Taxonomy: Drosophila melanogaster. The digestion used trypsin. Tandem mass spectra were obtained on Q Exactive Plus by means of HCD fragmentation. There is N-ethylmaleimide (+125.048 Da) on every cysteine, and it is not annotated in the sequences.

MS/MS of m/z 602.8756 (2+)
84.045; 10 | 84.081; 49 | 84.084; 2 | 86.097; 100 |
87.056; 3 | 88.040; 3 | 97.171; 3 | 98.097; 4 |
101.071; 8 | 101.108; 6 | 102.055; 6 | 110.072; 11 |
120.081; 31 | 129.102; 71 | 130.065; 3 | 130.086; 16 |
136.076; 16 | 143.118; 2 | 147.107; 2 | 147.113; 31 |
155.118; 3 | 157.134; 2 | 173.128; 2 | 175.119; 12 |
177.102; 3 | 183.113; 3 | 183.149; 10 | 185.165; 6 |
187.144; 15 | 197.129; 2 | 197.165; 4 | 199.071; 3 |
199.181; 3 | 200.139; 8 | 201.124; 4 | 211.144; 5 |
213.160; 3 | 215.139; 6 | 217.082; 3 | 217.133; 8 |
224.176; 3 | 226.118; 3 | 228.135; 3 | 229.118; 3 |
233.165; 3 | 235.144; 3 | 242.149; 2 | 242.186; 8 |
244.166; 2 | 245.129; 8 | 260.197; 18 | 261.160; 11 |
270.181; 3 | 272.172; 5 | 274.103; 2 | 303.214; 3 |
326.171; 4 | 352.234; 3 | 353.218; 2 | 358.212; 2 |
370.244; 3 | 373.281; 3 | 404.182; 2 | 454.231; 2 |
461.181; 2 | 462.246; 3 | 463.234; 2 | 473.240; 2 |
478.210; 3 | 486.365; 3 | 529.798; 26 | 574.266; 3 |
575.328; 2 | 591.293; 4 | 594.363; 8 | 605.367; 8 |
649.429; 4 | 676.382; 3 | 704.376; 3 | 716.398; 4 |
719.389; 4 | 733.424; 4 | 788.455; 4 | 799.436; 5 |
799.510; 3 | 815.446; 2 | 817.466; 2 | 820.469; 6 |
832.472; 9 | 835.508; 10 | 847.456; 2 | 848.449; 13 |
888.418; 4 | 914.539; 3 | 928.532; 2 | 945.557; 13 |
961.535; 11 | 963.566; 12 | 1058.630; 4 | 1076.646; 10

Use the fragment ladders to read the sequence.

Precursor m/z = 602.8756, charge = 2+, neutral mass = 1203.737 Da.

Here is the y series, read from the C-terminus and starting from water plus a proton (19.018):
y1 147.113: +128.095 = K
y2 260.197: +113.084 = L/I
y3 373.281: +113.084 = L/I
y4 486.365: +113.084 = L/I
y5 649.429: +163.064 = Y
y6 835.508: +186.079 = W
y7 963.566: +128.058 = Q
y8 1076.646: +113.080 = L/I
Beyond the last y ion, up to the whole peptide (MH+): 128.10 = K

From the N-terminus, the b series, with one proton (1.007) as its origin:
b2 242.186: +241.179 = tentatively K + L/I, order unknown
b3 370.244: +128.058 = Q
b5 719.389: +349.145 = tentatively W + Y, order unknown
b6 832.472: +113.083 = L/I
b7 945.557: +113.085 = L/I
Delta (MH+ - H2O - last b): 241.18 = tentatively K + L/I, order unknown

The matched peptide reads KLQWYLILK and has a calculated mass of 1203.738 Da. These steps cannot tell L from I.

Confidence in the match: confident
What each peak is: 86.097: L/I immonium | 129.102: y1-H2O | 84.081: K-NH3 immonium | 147.113: y1 | 260.197: y2 | 130.086: y1-NH3 | 136.076: Y immonium | 945.557: b7 | 963.566: y7 | 84.045: Q-NH3 immonium | 835.508: y6 | 1076.646: y8 | 832.472: b6 | 242.186: b2 | 594.363: p-NH3++ | 101.071: Q immonium | 101.108: a1 | 591.293: int(LQWY) | 649.429: y5 | 719.389: b5 | 373.281: y3 | 478.210: int(QWY) | 352.234: b3-H2O | 224.176: b2-H2O | 486.365: y4 | 370.244: b3 | 815.446: b6-NH3 | 353.218: b3-NH3 | 928.532: b7-NH3 | 463.234: int(WYL)